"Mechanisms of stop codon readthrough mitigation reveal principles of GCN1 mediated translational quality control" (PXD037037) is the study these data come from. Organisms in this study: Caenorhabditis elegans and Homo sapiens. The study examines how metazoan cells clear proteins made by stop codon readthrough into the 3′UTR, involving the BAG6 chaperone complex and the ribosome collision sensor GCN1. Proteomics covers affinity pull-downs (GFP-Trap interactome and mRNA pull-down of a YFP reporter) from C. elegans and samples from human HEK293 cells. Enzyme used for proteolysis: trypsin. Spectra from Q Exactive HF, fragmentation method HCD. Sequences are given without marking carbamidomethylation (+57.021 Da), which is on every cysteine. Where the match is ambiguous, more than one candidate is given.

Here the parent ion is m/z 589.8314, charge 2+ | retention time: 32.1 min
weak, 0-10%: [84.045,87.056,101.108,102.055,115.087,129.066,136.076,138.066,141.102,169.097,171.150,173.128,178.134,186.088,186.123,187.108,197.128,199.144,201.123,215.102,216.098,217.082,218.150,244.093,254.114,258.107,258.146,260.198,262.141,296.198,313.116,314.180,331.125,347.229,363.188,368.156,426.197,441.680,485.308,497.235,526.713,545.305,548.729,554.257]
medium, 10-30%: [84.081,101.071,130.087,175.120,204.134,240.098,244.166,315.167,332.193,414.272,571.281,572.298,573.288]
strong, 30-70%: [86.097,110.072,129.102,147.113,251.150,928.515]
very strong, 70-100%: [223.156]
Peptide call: HIPASTSAPVAK [0.90]
Modifications: none
Precursor mass error: +2.3 ppm
Backbone bonds with an ion: 5 of 11
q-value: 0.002
Observed mass: 1177.648 Da
Ions assigned:
y1 +K: 147.11
y2 +A: 218.15
y4 +PV: 414.27
y5 +A: 485.31
y10: 928.52
b2 +HI: 251.15
y1-H2O: 129.10
y1-NH3: 130.09
y2-NH3: 201.12
a2: 223.16
int(PA-CO): 141.10
int(PA): 169.10
int(PV): 197.13
imm(K-NH3): 84.08
imm(L/I): 86.10
imm(K): 101.11
imm(H): 110.07